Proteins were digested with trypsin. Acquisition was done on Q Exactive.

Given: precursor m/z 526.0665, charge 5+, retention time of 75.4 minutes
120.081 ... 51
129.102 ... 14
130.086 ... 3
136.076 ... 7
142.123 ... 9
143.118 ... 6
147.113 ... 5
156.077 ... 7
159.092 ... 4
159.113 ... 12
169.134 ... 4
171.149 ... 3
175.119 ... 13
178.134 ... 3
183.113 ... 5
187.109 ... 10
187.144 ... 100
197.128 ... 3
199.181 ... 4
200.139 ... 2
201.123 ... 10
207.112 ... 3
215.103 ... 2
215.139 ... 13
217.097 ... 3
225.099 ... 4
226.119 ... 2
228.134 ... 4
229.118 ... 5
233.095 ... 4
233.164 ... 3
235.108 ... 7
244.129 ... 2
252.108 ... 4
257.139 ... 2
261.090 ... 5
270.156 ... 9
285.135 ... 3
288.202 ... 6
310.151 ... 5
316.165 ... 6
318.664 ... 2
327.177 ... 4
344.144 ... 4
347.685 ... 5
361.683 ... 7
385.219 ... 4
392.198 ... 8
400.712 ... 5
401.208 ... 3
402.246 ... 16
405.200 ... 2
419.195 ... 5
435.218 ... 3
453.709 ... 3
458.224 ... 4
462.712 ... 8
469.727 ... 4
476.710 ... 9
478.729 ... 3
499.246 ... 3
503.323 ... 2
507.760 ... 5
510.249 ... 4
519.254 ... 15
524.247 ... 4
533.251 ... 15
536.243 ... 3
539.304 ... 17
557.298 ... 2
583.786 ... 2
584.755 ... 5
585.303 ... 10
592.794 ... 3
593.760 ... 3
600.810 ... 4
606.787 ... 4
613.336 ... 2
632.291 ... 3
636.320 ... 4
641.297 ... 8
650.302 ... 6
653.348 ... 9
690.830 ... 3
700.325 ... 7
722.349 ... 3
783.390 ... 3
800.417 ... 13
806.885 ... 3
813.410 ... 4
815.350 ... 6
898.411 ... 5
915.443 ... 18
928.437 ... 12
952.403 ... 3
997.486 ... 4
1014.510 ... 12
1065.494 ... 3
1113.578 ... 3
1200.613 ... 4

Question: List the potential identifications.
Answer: TILDDLRAEDHFSVVDFNHNIR
Conf.: 0.99

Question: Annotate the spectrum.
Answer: 120.08 -> imm F; 159.11 -> internal-SV-CO; 175.12 -> y1+; 187.11 -> internal-SV; 187.14 -> a2+; 197.13 -> b2-H2O+; 200.14 -> internal-NI-CO; 201.12 -> internal-LD-CO; 207.11 -> internal-FS-CO; 215.10 -> internal-VD; 215.14 -> b2+; 217.10 -> internal-FS-H2O; 228.13 -> internal-NI; 229.12 -> internal-LD; 235.11 -> internal-FS; 252.11 -> internal-NH; 257.14 -> internal-HF-CO; 270.16 -> y4++; 285.14 -> internal-HF; 288.20 -> y2+; 318.66 -> y5-NH3++; 327.18 -> y5++; 344.14 -> internal-LDD; 385.22 -> y3-NH3+; 392.20 -> y6-NH3++; 400.71 -> y6++; 402.25 -> y3+; 458.22 -> y7++; 499.25 -> y8-NH3++; 507.76 -> y8++; 539.30 -> y4+; 557.30 -> y9++; 600.81 -> y10++; 636.32 -> y5-NH3+; 653.35 -> y5+; 783.39 -> y6-NH3+; 800.42 -> y6+; 898.41 -> y7-NH3+; 915.44 -> y7+; 997.49 -> y8-NH3+; 1014.51 -> y8+; 1113.58 -> y9+; 1200.61 -> y10+

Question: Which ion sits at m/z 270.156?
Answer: m/z 270.156 = y4++; the last 4 residues (HNIR), charge 2+.

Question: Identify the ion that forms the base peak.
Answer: m/z 187.144 represents a2+, namely the first 2 residues (TI), charge 1+, minus CO.

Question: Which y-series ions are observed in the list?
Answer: y1, y2, y3, y4, y5, y6, y7, y8, y9 and y10.

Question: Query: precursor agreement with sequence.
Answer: That is an error of +1.0 ppm, since the calculated m/z is 526.0660.